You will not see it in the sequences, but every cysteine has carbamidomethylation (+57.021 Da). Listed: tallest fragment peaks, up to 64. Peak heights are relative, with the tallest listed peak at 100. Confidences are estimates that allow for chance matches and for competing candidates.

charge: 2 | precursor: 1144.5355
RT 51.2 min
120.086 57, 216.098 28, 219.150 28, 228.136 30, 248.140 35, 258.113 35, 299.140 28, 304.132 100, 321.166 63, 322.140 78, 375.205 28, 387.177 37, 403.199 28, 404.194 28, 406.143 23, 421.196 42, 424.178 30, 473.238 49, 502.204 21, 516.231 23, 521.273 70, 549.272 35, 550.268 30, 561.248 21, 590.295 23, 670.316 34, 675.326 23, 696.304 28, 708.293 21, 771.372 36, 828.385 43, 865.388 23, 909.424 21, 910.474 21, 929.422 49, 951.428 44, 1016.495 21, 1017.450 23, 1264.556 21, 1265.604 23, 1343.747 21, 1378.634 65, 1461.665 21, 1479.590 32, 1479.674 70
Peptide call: SSFVQFLTNTFSTGSYNLM(ox)K (0.90)
Modifications: oxidation on M19; Chemical formula: C103H154N24O33S; Calculated monoisotopic mass: 2287.0831 Da; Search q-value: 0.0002; Stretches of unproven order: S1-F3, V4-Q5, F6-L7, N9-S12, S15-Y16, N17-K20
Marked peaks:
521.273 y4
771.372 y6 +SY
828.385 y7 +G
929.422 y8 +T
1378.634 y12
1479.674 y13 +T
322.140 b3 +SSF
549.272 b5 +VQ
910.474 b8 +FLT
1461.665 y13-18
304.132 b3-18
403.199 b4-18
375.205 FVQ internal

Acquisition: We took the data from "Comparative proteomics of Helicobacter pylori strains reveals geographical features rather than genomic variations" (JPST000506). The sample: organism: Helicobacter pylori. The digestion used trypsin.